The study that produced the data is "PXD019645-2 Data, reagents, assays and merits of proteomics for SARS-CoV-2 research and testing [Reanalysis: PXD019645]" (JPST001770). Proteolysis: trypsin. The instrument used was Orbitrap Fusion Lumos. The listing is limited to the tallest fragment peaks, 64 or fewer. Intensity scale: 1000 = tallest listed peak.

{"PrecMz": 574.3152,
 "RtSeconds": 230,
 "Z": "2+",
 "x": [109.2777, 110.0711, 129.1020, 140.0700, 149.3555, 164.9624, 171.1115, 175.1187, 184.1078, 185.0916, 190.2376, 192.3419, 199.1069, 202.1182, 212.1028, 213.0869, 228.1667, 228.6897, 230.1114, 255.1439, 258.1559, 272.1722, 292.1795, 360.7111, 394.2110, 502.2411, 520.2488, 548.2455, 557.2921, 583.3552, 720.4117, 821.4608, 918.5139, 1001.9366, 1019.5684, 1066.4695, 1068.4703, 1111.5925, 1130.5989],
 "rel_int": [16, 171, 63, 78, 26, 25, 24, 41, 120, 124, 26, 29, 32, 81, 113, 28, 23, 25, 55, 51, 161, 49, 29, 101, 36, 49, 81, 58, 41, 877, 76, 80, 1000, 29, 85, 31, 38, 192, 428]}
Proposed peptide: QTPTHPLTPR
Confidence: high
Modifications: none; Chemical formula: C50H82N16O15; Precursor error: +1.1 ppm; Share of listed intensity explained: 64%; Bond coverage: 7 of 9; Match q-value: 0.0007
Ion assignments:
* 175.1187 = y1
* 272.1722 = y2
* 583.3552 = y5
* 292.1795 = y5(2+)
* 720.4117 = y6
* 360.7111 = y6(2+)
* 821.4608 = y7
* 918.5139 = y8
* 1019.5684 = y9
* 230.1114 = b2
* 255.1439 = y2-17
* 212.1028 = b2-18
* 213.0869 = b2-17
* 548.2455 = b5-17
* 202.1182 = a2
* 171.1115 = internal TP-28
* 199.1069 = internal TP
* 110.0711 = immonium H